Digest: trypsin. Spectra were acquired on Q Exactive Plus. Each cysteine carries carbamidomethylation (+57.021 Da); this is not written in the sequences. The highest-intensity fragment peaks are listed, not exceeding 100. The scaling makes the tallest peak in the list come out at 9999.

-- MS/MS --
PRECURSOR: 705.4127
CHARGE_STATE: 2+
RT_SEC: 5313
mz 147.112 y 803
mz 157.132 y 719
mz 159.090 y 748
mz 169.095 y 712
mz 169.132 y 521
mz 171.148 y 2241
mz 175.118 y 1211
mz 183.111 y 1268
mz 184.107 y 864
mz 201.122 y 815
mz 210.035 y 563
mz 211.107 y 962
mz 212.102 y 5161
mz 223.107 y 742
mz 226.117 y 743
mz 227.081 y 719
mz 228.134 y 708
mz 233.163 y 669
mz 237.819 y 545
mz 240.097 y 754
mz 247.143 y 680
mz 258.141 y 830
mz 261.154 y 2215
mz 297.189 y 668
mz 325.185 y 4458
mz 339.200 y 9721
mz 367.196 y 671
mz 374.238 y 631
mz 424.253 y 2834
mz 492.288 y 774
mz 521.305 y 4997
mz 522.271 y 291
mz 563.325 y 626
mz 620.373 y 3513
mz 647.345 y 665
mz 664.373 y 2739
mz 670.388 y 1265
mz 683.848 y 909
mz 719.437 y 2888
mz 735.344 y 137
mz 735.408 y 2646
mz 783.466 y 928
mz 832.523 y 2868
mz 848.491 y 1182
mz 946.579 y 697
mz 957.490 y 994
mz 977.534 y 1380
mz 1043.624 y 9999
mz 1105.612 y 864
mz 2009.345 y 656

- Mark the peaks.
  147.112 → y1 +K
261.154 → y2 +N
374.238 → y3 +L
521.305 → y4 +F
620.373 → y5 +V
719.437 → y6 +V
832.523 → y7 +I
1043.624 → y9 +PN
211.107 → b2 +[-17.0265]-QV
367.196 → b4 +GV
183.111 → a2
339.200 → a4
325.185 → int PNI
424.253 → int VPNI
670.388 → int PNIVVF

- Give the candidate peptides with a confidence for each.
  [-17.0265]-QVGVPNIVVFLNK (confidence 0.99)
Further peaks fit a co-eluting peptide: VVDVADEIAVQELATAVFAR/3 at m/z 706.05, with y1 175.118, y4 492.288, y5 563.325, y6 664.373, y7 735.408, y8 848.491, y9 977.534